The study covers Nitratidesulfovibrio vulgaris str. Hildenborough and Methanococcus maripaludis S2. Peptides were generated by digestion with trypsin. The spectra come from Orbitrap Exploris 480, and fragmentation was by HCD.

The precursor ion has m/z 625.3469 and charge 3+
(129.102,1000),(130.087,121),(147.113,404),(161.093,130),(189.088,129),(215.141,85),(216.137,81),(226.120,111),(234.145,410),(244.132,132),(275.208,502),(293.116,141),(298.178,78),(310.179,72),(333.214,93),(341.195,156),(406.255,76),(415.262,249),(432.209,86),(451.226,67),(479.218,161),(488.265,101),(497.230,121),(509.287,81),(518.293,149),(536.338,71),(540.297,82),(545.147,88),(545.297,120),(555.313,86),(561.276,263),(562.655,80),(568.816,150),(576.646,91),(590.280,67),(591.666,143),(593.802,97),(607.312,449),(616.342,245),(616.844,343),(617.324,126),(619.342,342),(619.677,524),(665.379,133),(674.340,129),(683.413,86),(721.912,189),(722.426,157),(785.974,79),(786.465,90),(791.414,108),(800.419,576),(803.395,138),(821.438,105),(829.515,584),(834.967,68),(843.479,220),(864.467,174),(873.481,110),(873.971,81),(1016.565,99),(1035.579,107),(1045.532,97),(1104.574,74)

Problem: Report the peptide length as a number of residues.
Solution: The peptide has 16 residues.

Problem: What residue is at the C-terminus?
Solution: K = lysine.

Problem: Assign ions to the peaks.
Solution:
- y1-H2O, 129.102
- y1-NH3, 130.087
- y1, 147.113
- a2, 161.093
- b2, 189.088
- int. DK-CO, 216.137
- int. DK, 244.132
- y2, 275.208
- y7-H2O^2+, 406.255
- y7^2+, 415.262
- b4, 432.209
- y9^2+, 536.338
- b5, 545.297
- int. PTKLD, 555.313
- y14^3+, 562.655
- y15^3+, 591.666
- precursor-H2O^3+, 619.342
- precursor-NH3^3+, 619.677
- y11^2+, 665.379
- b6, 674.340
- int. PTKLDK, 683.413
- y12^2+, 721.912
- y13^2+, 785.974
- b14-H2O^2+, 791.414
- b14^2+, 800.419
- b7, 803.395
- y7, 829.515
- y14-NH3^2+, 834.967
- y14^2+, 843.479
- b15^2+, 864.467
- b9, 1045.532

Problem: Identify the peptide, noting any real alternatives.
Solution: TSDKLEENKPTKLDKK
Est. probability: 99%